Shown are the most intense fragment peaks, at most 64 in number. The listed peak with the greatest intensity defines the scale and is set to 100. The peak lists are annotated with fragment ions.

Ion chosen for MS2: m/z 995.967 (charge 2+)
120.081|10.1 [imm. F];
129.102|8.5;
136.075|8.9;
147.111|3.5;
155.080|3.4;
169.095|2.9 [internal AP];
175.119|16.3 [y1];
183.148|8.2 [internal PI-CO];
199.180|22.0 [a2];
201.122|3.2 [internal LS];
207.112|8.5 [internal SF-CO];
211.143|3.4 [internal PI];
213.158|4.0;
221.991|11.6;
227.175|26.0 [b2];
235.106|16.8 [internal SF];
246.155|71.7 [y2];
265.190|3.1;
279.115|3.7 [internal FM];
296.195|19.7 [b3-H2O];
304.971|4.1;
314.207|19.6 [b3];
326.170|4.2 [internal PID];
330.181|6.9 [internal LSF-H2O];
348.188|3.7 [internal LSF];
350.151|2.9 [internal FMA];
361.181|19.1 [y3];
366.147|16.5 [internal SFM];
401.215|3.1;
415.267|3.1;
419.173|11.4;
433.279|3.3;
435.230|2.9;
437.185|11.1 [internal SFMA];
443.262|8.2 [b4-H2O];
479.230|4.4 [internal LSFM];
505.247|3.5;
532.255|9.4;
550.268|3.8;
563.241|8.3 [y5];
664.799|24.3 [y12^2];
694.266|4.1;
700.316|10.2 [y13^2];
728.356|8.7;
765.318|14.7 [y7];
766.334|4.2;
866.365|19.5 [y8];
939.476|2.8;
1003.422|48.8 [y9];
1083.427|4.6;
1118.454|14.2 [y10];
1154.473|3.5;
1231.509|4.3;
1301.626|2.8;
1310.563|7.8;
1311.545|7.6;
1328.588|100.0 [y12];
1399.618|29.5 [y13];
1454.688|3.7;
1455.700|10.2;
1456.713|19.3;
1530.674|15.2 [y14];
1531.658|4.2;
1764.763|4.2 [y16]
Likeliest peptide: LLSFMAPIDHTAMSDDAR - very strong, 99%
Elemental formula: C85H135N23O28S2
Calculated mass: 1989.9288 Da
Explained intensity: 77%
Backbone bonds with an ion: 13 of 17
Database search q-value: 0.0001
Neutral mass: 1989.919 Da
Order taken from the database: P7-I8, A12-M13, S14-D15

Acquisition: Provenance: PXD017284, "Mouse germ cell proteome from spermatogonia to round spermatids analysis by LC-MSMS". The sample comes from Mus musculus. Proteins were digested with trypsin. Mass spectrometer: Q Exactive HF. Fragmentation method: HCD.